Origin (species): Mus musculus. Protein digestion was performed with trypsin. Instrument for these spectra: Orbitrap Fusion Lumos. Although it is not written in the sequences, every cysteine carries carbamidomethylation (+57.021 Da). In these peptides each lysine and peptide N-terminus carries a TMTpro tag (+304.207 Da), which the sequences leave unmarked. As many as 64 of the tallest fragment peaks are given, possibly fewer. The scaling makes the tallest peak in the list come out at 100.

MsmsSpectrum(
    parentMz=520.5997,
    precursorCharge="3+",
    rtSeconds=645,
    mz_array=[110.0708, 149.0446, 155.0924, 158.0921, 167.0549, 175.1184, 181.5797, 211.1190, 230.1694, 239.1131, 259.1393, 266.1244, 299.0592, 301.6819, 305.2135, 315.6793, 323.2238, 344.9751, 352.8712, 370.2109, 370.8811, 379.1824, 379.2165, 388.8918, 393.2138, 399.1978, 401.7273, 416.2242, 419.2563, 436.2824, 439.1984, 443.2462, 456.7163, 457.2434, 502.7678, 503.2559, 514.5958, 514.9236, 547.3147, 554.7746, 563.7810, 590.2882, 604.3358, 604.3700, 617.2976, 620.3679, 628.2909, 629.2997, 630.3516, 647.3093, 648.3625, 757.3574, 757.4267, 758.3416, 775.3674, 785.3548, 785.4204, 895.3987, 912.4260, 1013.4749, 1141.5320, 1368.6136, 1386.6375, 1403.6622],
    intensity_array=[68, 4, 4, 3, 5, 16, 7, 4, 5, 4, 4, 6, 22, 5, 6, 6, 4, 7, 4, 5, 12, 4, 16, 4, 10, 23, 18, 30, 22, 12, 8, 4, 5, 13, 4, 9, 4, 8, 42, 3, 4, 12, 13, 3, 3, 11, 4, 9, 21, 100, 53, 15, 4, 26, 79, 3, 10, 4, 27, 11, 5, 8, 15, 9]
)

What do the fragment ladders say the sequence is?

The precursor at m/z 520.5997, charge 3+, has a neutral mass of 1558.777 Da.

y series, C-terminal end first, starting from the mass of water plus a proton (19.018):
y1 175.1184: +156.1006 = R
y 416.2242: +241.1058 = residues not identified by this step
y 503.2559: +87.0317 = S
y 590.2882: +87.0323 = S
y 647.3093: +57.0211 = G
y 775.3674: +128.0581 = Q
y 912.4260: +137.0586 = H
y 1013.4749: +101.0489 = T
y 1141.5320: +128.0571 = Q
From the last y ion up to MH+: 418.25 = N with the terminal +304.21

b series | from N-terminus | start H+ (1.007):
b1 419.2563: +418.2490 = N with the terminal +304.21
b2 547.3147: +128.0584 = Q
b3 648.3625: +101.0478 = T
b4 785.4204: +137.0579 = H

What the steps support is NQTHQGSS<241.1058>R; they leave the rest open.

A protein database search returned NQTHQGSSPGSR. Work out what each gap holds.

PGS weighs 241.106, for the gap of 241.1058.
Calculated mass 1558.777 Da; observed 1558.777 Da.

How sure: confident, 99%
What each peak is: 110.0708 Imm-H | 158.0921 y1-17 | 175.1184 y1 | 211.1190 int(TH-28) | 239.1131 int(TH) | 266.1244 int(HQ) | 305.2135 cleaved tag | 379.1824 y8-18^2 | 393.2138 b4^2 | 399.1978 y4-17 | 416.2242 y4 | 419.2563 b1 | 456.7163 y9^2 | 457.2434 b5^2 | 503.2559 y5 | 514.5958 parent-18^3 | 514.9236 parent-17^3 | 547.3147 b2 | 563.7810 b8-18^2 | 590.2882 y6 | 620.3679 a3 | 629.2997 y7-18 | 630.3516 b3-18 | 647.3093 y7 | 648.3625 b3 | 757.3574 y8-18 | 757.4267 a4 | 758.3416 y8-17 | 775.3674 y8 | 785.4204 b4 | 895.3987 y9-17 | 912.4260 y9 | 1013.4749 y10 | 1141.5320 y11